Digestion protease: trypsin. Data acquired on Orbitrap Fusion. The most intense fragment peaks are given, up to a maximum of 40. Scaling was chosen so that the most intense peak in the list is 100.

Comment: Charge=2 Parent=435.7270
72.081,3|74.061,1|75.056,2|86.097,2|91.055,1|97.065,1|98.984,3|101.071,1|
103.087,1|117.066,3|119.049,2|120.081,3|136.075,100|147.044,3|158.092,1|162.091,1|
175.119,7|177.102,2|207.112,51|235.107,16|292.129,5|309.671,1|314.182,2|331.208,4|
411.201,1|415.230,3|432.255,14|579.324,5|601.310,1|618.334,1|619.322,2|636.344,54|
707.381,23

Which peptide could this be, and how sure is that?
#1 YAGFTGVR (99%)

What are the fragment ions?
- 72.081: imm V
- 74.061: imm T
- 120.081: imm F
- 136.075: imm Y
- 158.092: y1-NH3
- 175.119: y1
- 207.112: a2
- 235.107: b2
- 292.129: b3
- 309.671: y6-H2O++
- 314.182: y3-NH3
- 331.208: y3
- 415.230: y4-NH3
- 432.255: y4
- 579.324: y5
- 618.334: y6-H2O
- 619.322: y6-NH3
- 636.344: y6
- 707.381: y7